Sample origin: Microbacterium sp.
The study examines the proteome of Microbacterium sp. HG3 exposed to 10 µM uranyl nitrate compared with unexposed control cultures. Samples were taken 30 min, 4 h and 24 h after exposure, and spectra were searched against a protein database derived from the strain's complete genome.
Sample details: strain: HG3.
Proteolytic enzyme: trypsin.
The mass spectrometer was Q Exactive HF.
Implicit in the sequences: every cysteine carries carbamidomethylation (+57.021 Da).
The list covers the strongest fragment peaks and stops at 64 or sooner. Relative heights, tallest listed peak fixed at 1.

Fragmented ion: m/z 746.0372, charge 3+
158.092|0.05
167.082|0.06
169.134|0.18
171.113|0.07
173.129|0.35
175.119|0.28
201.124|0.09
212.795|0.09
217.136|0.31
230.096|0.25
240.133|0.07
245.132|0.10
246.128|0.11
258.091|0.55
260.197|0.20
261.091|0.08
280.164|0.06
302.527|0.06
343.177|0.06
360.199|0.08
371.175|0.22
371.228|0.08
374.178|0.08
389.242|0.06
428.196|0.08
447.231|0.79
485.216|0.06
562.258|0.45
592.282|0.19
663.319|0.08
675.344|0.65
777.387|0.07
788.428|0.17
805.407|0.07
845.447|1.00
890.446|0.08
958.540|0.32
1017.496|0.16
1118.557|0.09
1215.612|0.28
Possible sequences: {"IMEFALAGGMPCIGILDSGGAR": "low", "IMEFAIAGGMPCIGILDSGGAR": "low"}
Fragment matches for the leading candidate:
  175.12 y1
  360.20 y4
  447.23 y5
  562.26 y6
  675.34 y7
  788.43 y8
  845.45 y9
  958.54 y10
  1215.61 y12
  245.13 b2
  374.18 b3
  592.28 b5
  890.45 b9
  158.09 y1-NH3
  343.18 y4-NH3
  217.14 a2
  1118.56 p++
  171.11 int. IG
  230.10 int. PC-CO
  258.09 int. PC
  261.09 int. ME
  371.18 int. PCI
  428.20 int. PCIG